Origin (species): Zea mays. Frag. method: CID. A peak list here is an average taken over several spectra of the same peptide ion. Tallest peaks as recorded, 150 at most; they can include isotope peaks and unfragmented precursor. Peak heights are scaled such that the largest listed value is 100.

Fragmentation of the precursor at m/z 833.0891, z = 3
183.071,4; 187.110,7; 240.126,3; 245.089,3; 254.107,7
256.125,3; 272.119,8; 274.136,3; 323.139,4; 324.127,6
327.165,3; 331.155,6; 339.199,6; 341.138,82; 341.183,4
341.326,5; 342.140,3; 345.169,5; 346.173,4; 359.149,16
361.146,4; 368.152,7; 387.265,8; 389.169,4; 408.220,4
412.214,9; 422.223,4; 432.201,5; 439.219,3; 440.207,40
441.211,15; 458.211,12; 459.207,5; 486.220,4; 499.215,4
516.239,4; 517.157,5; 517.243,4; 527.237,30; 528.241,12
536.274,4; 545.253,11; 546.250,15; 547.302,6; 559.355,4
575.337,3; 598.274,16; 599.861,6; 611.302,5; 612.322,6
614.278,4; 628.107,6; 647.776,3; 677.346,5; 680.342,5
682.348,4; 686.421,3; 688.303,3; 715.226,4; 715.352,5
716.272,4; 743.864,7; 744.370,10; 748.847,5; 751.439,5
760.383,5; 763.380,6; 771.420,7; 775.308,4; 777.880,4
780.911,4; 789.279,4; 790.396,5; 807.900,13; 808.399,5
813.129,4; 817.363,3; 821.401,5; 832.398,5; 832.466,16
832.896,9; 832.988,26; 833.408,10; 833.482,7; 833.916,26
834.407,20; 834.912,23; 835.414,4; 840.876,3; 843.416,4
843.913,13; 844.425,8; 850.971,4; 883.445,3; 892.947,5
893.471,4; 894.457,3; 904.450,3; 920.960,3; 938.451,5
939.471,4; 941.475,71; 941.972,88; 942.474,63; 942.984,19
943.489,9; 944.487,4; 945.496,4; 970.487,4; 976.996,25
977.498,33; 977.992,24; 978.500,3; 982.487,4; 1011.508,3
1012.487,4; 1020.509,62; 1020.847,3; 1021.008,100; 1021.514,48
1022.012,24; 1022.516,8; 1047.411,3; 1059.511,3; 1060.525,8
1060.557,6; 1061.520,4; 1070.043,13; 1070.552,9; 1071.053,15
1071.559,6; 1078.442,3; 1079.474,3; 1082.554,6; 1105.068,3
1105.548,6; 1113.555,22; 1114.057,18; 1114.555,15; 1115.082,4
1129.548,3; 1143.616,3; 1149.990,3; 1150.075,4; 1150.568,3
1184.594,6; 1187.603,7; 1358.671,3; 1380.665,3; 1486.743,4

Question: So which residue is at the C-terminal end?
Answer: Arginine (R)

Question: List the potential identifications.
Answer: (+42.01)-ASASVSAPVAGAGAGGGKDEELADLVR
How sure: 99%

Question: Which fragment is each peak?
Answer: 387.265 (y3), 686.421 (y6), 408.220 (y7++), 1059.511 (y9), 1187.603 (y10), 1358.671 (y13), 715.352 (y14++), 1486.743 (y15), 743.864 (y15++), 807.900 (y17++), 843.416 (y18++), 892.947 (y19++), 941.475 (y20++), 976.996 (y21++), 1020.509 (y22++), 1070.043 (y23++), 1113.555 (y24++), 272.119 (b3), 359.149 (b4), 458.211 (b5), 545.253 (b6), 883.445 (b10), 1011.508 (b12), 1105.068 (y24-NH3++), 183.071 (b2-H2O), 254.107 (b3-H2O), 341.138 (b4-H2O), 440.207 (b5-H2O), 527.237 (b6-H2O), 598.274 (b7-H2O), 331.155 (a4), 256.125 (internal SAP), 274.136 (internal SVS), 339.199 (internal APVA), 345.169 (internal SASV), 342.140 (b4-H2O isotope), 441.211 (b5-H2O isotope), 459.207 (b5 isotope), 528.241 (b6-H2O isotope), 744.370 (y15++ isotope), 808.399 (y17++ isotope), 941.972 (y20++ isotope), 942.474 (y20++ 2nd isotope), 942.984 (y20++ 3rd isotope), 977.498 (y21++ isotope), 977.992 (y21++ 2nd isotope), 978.500 (y21++ 3rd isotope), 1021.008 (y22++ isotope), 1021.514 (y22++ 2nd isotope), 1022.012 (y22++ 3rd isotope), 1070.552 (y23++ isotope), 1071.053 (y23++ 2nd isotope), 1071.559 (y23++ 3rd isotope), 1114.057 (y24++ isotope), 1114.555 (y24++ 2nd isotope)

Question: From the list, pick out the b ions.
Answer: b3, b4, b5, b6, b10 and b12.